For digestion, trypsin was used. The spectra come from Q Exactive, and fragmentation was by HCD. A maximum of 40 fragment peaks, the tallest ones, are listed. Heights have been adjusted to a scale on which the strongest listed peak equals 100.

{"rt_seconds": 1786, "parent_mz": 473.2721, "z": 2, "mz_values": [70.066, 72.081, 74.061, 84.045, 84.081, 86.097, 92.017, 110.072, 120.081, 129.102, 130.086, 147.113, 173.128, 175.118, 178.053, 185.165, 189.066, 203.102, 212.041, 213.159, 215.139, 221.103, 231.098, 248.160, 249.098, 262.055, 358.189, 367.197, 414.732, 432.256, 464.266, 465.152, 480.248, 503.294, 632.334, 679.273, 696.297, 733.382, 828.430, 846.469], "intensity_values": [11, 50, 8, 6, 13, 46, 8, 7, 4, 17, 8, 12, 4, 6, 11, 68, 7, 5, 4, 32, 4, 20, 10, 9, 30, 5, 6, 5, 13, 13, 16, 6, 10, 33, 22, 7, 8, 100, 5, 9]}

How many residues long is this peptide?
9 amino acid residues.

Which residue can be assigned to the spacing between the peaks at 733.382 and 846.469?
Gap of 113.087 observed, consistent with residue mass 113.084 for leucine or isoleucine (L/I).

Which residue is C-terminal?
It is arginine (R).

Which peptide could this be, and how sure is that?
{"VLTEATVGR": "99%"}

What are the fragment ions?
733.382 y(7); 185.165 a(2); 72.081 immonium V; 86.097 immonium L/I; 503.294 y(5); 213.159 b(2); 632.334 y(6); 464.266 precursor-H2O++; 432.256 y(4); 414.732 y(8)-H2O++; 231.098 int TE; 846.469 y(8); 74.061 immonium T; 358.189 y(7)-H2O++; 175.118 y(1); 84.045 immonium E-H2O; 203.102 int TE-CO; 367.197 y(7)++; 215.139 int LT

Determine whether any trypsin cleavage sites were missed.
No missed cleavages.

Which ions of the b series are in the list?
b2.

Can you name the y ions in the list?
y1, y4, y5, y6, y7 and y8.